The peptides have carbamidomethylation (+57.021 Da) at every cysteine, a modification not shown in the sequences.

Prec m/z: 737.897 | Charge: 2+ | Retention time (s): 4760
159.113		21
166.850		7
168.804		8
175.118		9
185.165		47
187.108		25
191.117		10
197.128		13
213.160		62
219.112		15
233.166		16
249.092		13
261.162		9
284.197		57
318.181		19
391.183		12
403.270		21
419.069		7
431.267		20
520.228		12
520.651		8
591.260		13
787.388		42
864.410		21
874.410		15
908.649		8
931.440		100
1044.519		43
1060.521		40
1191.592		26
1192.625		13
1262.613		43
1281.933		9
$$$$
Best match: IVAFIGSPVAEDEK (confidence 0.99)
Bond coverage: 9 of 13
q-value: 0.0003
Source protein: 26S proteasome non-ATPase regulatory subunit 4 (RvY_04239-1, A0A1D1UR02)
Species: Ramazzottius varieornatus
Observed mass: 1473.779 Da
Order not shown by the fragments: I1-V2, P8-V9, D12-K14
Matched peaks: 185.17 -> a2+; 191.12 -> int. AF-CO; 197.13 -> int. PV; 213.16 -> b2+; 219.11 -> int. AF; 233.17 -> int. FI-CO; 261.16 -> int. FI; 284.20 -> b3+; 318.18 -> int. VAF; 391.18 -> y3+; 403.27 -> a4+; 431.27 -> b4+; 520.23 -> y4+; 591.26 -> y5+; 787.39 -> y7+; 874.41 -> y8+; 931.44 -> y9+; 1044.52 -> y10+; 1191.59 -> y11+; 1262.61 -> y12+

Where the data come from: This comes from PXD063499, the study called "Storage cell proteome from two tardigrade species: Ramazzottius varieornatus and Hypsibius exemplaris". The study covers Ramazzottius varieornatus and Hypsibius exemplaris. Two tardigrade species with different desiccation tolerance were compared by proteomics of their isolated storage cells, aiming to identify protein differences that could explain the tolerance disparity. Storage cells were isolated from starved adult animals of each species. Digestion enzyme: trypsin. MS2 spectra: HCD, acquired on Orbitrap Exploris 480.